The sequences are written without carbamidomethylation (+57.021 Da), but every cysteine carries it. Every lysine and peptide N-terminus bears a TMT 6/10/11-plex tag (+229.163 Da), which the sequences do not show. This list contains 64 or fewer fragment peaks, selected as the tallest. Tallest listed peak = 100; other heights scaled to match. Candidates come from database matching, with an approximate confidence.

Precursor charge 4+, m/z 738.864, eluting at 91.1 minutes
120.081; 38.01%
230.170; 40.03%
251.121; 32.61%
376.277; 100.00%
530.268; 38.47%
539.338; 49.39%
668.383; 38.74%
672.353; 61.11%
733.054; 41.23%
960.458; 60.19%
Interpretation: AAGGEGSSNVFSMFEQSQIQEYK (60%)
Precursor neutral mass: 2951.427 Da
Labelled peaks: 120.081 -> immonium F | 230.170 -> intact tag | 376.277 -> y1 | 539.338 -> y2 | 668.383 -> y3 | 672.353 -> b6 | 960.458 -> b9

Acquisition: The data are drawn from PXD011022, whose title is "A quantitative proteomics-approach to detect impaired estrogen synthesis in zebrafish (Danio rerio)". This sample is of Danio rerio origin. The sample: material: testis; time: 21 days exposure. Enzyme: trypsin. Measured on Q Exactive.